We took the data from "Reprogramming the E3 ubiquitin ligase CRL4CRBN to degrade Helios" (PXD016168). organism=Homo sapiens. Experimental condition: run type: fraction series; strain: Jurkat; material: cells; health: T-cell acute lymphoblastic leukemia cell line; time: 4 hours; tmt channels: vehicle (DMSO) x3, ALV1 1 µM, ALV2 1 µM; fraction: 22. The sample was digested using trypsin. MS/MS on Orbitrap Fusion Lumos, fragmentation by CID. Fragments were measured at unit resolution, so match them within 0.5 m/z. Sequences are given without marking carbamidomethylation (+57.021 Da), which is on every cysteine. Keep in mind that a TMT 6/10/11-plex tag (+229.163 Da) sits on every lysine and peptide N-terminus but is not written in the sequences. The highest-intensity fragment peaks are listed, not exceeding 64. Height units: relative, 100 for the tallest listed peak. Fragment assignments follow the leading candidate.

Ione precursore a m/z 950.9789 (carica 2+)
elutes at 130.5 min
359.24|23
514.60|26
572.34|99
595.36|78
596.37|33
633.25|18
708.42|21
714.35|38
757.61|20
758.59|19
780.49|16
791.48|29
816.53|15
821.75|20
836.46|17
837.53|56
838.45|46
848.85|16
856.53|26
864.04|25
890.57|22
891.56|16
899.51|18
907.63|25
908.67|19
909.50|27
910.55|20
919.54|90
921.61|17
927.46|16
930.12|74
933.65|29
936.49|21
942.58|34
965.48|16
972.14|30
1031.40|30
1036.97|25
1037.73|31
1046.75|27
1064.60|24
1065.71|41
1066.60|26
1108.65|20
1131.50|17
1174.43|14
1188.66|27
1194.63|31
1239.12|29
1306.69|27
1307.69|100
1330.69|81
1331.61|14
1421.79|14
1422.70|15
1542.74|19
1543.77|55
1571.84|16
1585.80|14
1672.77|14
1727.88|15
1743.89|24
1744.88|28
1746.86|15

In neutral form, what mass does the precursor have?
1899.943 Da, where the mass equals 2 times (m/z − 1.00728).

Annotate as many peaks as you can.
359.24 y3; 595.36 b3; 596.37 b3 13C; 708.42 y6 or b4; 836.46 y7; 837.53 b5; 936.49 b6; 965.48 y8; 1064.60 y9; 1065.71 b7; 1066.60 b7 13C; 1306.69 y11; 1421.79 y12; 1422.70 y12 13C; 1542.74 b11

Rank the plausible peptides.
{"SYDLEVEQAYDLAR": "secure"}

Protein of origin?
Proteasome subunit beta type-5 (PSMB5, P28074), residues 203 to 216.